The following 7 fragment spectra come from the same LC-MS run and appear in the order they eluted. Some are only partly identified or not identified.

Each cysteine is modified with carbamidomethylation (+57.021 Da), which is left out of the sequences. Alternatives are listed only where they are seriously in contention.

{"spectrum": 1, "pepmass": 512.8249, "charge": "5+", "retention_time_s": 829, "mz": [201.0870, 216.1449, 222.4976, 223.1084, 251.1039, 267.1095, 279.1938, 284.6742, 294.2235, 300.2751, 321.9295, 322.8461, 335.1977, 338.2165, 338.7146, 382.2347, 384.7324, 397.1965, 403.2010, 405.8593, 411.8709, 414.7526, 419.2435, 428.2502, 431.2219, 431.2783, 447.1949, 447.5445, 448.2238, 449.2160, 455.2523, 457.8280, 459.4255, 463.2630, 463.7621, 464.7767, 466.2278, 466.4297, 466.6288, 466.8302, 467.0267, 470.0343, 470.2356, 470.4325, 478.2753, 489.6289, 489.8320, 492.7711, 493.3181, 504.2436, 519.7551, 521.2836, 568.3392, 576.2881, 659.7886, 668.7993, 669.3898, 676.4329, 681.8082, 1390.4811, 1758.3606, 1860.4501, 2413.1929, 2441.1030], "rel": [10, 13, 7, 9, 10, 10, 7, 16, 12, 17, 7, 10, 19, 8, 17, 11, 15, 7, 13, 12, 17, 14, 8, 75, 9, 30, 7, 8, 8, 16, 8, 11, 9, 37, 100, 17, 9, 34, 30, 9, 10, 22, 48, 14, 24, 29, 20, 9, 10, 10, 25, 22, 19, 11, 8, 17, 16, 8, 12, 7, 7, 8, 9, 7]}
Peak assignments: y2 +IR[Label:13C(6)] (294.22); y3 +H (431.28); y3²⁺ (216.14); y4 +H (568.34); y4²⁺ (284.67); y5 +T (669.39); y5²⁺ (335.20); y6²⁺ +V (384.73); y7²⁺ +S (428.25); y8²⁺ +E (492.77); y9²⁺ +G (521.28); y7-H2O²⁺ (419.24); b8-H3PO4²⁺ (519.76)
What it could be:
1) ER[Label:13C(6)]R[Label:13C(6)]EEQT[Phospho]DTS[Phospho]DGESVTHHIR[Label:13C(6)] (0.50)
2) ER[Label:13C(6)]R[Label:13C(6)]EEQT[Phospho]DT[Phospho]SDGESVTHHIR[Label:13C(6)] (0.35)
Too few site-determining ions to place the modification firmly.

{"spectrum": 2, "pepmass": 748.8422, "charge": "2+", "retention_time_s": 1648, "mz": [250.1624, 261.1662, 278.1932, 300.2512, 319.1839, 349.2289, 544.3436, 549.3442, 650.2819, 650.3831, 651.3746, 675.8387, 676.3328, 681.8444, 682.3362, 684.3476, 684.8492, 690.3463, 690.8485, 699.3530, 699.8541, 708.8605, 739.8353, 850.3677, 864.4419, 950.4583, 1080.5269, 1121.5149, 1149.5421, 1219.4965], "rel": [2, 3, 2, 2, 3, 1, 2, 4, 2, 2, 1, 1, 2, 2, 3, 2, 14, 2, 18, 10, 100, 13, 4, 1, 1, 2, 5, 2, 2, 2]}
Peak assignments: y2 +PR[Label:13C(6)] (278.19); y3 +A (349.23); y5 +SL (549.34); y8 +DAE (864.44); y10 +SE (1080.53); b2 +R[Label:13C(6)]S (250.16); b11 (1219.50); y2-NH3 (261.17); y11-H3PO4 (1149.54); b3-H3PO4 (319.18); b6-H3PO4 (650.28); b8-H3PO4 (850.37); b11-H3PO4 (1121.51); parent-H3PO4²⁺ (699.85); parent-H2O²⁺ (739.84)
What it could be:
1) R[Label:13C(6)]SS[Phospho]SEDAESLAPR[Label:13C(6)] (0.90)
2) R[Label:13C(6)]S[Phospho]SSEDAESLAPR[Label:13C(6)] (0.05)
Too few site-determining ions to place the modification firmly.
Error: -0.6 ppm
Intensity explained: 64%
Backbone bonds with an ion: 6 of 12

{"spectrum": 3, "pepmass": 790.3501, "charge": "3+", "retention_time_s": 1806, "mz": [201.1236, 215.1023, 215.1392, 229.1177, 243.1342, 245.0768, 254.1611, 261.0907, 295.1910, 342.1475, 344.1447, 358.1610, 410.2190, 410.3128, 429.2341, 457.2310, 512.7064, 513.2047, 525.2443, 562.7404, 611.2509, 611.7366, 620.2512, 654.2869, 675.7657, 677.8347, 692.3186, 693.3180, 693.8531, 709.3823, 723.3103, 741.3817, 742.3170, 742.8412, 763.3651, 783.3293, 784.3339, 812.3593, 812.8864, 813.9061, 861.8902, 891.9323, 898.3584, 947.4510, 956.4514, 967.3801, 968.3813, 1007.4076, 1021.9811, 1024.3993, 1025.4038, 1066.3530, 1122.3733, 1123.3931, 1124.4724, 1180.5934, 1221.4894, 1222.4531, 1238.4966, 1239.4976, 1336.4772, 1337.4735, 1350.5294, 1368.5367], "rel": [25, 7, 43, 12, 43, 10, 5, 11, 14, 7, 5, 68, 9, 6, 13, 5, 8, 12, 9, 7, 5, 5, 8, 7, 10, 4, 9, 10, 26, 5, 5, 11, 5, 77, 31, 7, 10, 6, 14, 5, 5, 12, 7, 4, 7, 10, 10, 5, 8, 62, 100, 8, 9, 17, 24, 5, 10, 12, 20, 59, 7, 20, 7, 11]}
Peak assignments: y3 +PR[Label:13C(6)]K[Label:2H(4)] (410.31); y15²⁺ (812.36); y16²⁺ +V (861.89); b2 +EV (229.12); y11-H3PO4 (1180.59); y13-H3PO4²⁺ (677.83); y15-H3PO4²⁺ (763.37); y16-H3PO4²⁺ (812.89); y18-H3PO4²⁺ (891.93); y19-H3PO4²⁺ (956.45); y20-H3PO4²⁺ (1021.98); b3-H2O (342.15); a2 (201.12); parent-H2O³⁺ (784.33)
What it could be:
1) EVMESAVGNSSGSGQNEES[Phospho]PR[Label:13C(6)]K[Label:2H(4)] (0.80)
2) EVMESAVGNSSGS[Phospho]GQNEESPR[Label:13C(6)]K[Label:2H(4)] (0.05)
Too few site-determining ions to place the modification firmly.

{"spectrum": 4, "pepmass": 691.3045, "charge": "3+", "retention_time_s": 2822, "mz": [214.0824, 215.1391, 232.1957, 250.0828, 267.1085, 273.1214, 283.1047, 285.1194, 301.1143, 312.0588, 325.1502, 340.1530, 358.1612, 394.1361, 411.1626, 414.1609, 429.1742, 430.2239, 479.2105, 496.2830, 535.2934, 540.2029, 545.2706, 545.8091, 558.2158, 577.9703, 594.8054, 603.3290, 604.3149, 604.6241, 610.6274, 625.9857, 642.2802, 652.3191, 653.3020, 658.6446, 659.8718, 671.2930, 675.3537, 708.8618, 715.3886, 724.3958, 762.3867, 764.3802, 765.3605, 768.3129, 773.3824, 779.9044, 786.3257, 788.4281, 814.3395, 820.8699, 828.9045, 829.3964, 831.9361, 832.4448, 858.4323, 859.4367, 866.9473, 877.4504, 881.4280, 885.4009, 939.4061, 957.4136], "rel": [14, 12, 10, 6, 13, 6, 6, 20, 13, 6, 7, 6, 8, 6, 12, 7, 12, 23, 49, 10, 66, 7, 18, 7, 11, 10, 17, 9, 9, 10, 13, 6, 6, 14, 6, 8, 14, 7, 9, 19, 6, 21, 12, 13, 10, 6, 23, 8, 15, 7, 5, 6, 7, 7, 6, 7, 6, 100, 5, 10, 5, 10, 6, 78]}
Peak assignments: y4 (535.29); y8 (957.41); y8²⁺ (479.21); y9²⁺ +K[Label:2H(4)] (545.27); y10²⁺ +V (594.81); y11²⁺ +D (652.32); y12²⁺ +L (708.86); y13²⁺ +E (773.38); b3 +S[Phospho]GS (312.06); y5-H3PO4 (604.31); y6-H3PO4 (675.35); y7-H3PO4 (762.39); y8-H3PO4 (859.44); y8-H2O (939.41); y8-H3PO4²⁺ (430.22); y9-H3PO4²⁺ (496.28); y11-H3PO4²⁺ (603.33); y12-H3PO4²⁺ (659.87); y13-H3PO4²⁺ (724.40); y13-H2O²⁺ (764.38); y14-H3PO4²⁺ (788.43); y14-NH3²⁺ (828.90); y15-H3PO4²⁺ (831.94); b3-H3PO4 (214.08); b4-H3PO4 (301.11); b5-H3PO4 (429.17); b6-H3PO4 (558.22); b8-H3PO4 (786.33); b9-H3PO4 (885.40); parent-H3PO4³⁺ (658.64); int. VK[Label:2H(4)] (232.20); int. ELD-H2O (340.15); int. ELD (358.16); y15-H3PO4²⁺ 13C (832.44)
What it could be:
1) S[Phospho]GSSQELDVK[Label:2H(4)]PSAS[Phospho]PQER[Label:13C(6)] (0.55)
2) SGS[Phospho]SQELDVK[Label:2H(4)]PSAS[Phospho]PQER[Label:13C(6)] (0.40)
Too few site-determining ions to place the modification firmly.

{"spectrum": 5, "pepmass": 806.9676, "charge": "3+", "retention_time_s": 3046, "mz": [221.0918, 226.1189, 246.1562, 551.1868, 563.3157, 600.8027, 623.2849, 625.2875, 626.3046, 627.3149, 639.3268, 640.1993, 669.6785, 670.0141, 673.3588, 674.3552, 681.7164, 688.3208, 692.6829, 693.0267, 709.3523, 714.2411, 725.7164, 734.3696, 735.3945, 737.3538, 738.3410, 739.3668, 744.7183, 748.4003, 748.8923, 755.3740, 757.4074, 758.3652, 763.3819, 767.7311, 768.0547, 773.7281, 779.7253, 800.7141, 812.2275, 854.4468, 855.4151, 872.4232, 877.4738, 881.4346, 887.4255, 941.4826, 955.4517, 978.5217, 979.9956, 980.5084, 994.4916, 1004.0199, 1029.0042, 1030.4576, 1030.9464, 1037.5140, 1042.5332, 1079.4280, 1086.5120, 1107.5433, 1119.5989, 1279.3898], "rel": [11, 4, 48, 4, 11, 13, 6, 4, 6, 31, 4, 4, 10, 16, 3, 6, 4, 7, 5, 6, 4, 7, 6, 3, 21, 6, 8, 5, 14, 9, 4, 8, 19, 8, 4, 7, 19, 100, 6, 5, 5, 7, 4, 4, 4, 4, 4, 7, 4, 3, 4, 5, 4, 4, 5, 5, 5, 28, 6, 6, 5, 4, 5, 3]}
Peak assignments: y5 (627.31); y6 +Q (755.37); y7 +V (854.45); y8 +S (941.48); y9 +T (1042.53); b2 +YG (221.09); b7 (812.23); y5-CH4SO (563.32); y6-H2O (737.35); y6-NH3 (738.34); y8-CH4SO (877.47); y9-CH4SO (978.52); y20-H3PO4²⁺ (1079.43); b7-H3PO4 (714.24); b12-H3PO4 (1279.39); b12-H3PO4²⁺ (640.20)
What it could be:
1) YGGDS[Phospho]DHPS[Phospho]DGETSVQPM[Oxidation]MTK[Label:2H(4)] (0.45)
2) YGGDS[Phospho]DHPS[Phospho]DGETSVQPMM[Oxidation]TK[Label:2H(4)] (0.40)
Too few site-determining ions to place the modification firmly.

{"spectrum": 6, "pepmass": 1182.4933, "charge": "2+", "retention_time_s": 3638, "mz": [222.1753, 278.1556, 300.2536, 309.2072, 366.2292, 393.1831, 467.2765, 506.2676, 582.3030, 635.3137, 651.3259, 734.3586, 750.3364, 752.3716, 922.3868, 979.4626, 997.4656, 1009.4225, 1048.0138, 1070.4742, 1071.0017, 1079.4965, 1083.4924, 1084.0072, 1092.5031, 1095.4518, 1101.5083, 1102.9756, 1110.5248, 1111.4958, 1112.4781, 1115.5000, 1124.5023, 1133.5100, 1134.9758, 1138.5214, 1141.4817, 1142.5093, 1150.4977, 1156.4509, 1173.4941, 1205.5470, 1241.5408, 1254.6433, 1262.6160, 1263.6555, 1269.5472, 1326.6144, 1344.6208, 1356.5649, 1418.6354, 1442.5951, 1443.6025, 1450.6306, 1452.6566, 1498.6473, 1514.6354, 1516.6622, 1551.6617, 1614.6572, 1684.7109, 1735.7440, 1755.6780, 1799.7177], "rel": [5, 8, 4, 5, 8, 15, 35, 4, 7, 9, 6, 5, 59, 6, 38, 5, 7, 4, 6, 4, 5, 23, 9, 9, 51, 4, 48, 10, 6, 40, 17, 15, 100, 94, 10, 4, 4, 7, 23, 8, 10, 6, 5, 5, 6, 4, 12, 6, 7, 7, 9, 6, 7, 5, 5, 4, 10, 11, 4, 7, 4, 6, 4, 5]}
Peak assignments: y2 +AK[Label:2H(4)] (222.18); y3 +S (309.21); y4 +G (366.23); y5 +T (467.28); y6 +D (582.30); y11 (1095.45); y14 +SM[Oxidation]I (1442.60); y16 +GD (1614.66); b2 +R[Label:13C(6)]D (278.16); b3 +D (393.18); b4 +I (506.27); b5 +E (635.31); b6 +D (750.34); b8 +GD (922.39); b9 +S (1009.42); b10 +M[Oxidation] (1156.45); b11 +I (1269.55); b12 +S (1356.56); b13 +S (1443.60); b14 +A (1514.64); y7-H3PO4 (651.33); y8-H3PO4 (752.37); y11-H3PO4 (997.47); y14-H3PO4 (1344.62); y16-H3PO4 (1516.66); b11-CH4SO (1205.55); b16-H3PO4 (1684.71); a11 (1241.54); parent-H3PO4²⁺ (1133.51); parent-CH4SO²⁺ (1150.50); parent-H2O²⁺ (1173.49)
What it could be:
1) R[Label:13C(6)]DDIEDGDSM[Oxidation]ISSATS[Phospho]DTGSAK[Label:2H(4)] (0.85)
2) R[Label:13C(6)]DDIEDGDSM[Oxidation]ISSAT[Phospho]SDTGSAK[Label:2H(4)] (0.15)
Too few site-determining ions to place the modification firmly.
Error: +0.1 ppm
Intensity explained: 50%
Backbone bonds with an ion: 17 of 21

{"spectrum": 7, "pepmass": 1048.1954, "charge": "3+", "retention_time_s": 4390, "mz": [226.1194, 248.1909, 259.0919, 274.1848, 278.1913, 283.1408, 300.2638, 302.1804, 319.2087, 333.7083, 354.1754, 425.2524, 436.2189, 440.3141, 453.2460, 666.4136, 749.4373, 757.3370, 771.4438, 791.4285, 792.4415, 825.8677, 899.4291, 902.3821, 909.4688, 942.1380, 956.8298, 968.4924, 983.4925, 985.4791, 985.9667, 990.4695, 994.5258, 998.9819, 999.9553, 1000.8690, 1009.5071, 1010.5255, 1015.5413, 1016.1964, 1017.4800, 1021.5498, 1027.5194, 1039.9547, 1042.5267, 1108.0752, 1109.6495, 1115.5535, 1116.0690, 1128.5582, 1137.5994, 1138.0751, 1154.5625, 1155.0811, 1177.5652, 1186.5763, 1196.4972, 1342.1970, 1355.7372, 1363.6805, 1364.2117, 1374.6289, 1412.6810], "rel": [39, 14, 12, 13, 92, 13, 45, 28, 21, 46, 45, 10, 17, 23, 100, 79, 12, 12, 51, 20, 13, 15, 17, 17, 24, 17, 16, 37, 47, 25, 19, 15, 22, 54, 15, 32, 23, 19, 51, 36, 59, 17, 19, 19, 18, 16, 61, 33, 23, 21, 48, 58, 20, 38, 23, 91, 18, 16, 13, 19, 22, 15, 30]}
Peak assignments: y2 +PR[Label:13C(6)] (278.19); y3 +R[Label:13C(6)] (440.31); y5 +PE (666.41); y5²⁺ (333.71); y12²⁺ (757.34); y18²⁺ (1017.48); y21²⁺ +PQL (1186.58); y26²⁺ (1412.68); y26³⁺ (942.14); b2 +K[Label:2H(4)]W (319.21); b7 (771.44); b10 +PQL (1109.65); y6-H3PO4 (749.44); y18-H3PO4²⁺ (968.49); y18-CH4SO²⁺ (985.48); y21-H3PO4²⁺ (1137.60); y21-H2O²⁺ (1177.57); y26-H3PO4²⁺ (1363.68); b2-NH3 (302.18); parent-H3PO4³⁺ (1015.54); parent-NH3³⁺ (1042.53); int. PQ (226.12); int. PQG (283.14); int. PQGA (354.18); int. PQGAV (453.25)
What it could be:
1) K[Label:2H(4)]WPQGAVPQLPPSAPATSEM[Oxidation]TTT[Phospho]PER[Label:13C(6)]PR[Label:13C(6)] (0.60)
2) K[Label:2H(4)]WPQGAVPQLPPSAPATS[Phospho]EM[Oxidation]TTTPER[Label:13C(6)]PR[Label:13C(6)] (0.10)
3) K[Label:2H(4)]WPQGAVPQLPPSAPAT[Phospho]SEM[Oxidation]TTTPER[Label:13C(6)]PR[Label:13C(6)] (0.05)
4) K[Label:2H(4)]WPQGAVPQLPPSAPATSEM[Oxidation]T[Phospho]TTPER[Label:13C(6)]PR[Label:13C(6)] (0.05)
Too few site-determining ions to place the modification firmly.

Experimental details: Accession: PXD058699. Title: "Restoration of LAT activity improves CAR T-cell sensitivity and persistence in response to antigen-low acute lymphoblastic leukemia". Sample organism: Homo sapiens. Recorded for this sample: strain: Jurkat (CD22BBz CAR clone) co-incubated with NALM6; material: cells; time: 15 min co-incubation; extract: phosphopeptides (TiO2 and Fe-NTA enrichment); fraction: high pH fraction 5. Protein digestion was performed with trypsin. Recorded with HCD fragmentation (instrument: Q Exactive HF-X).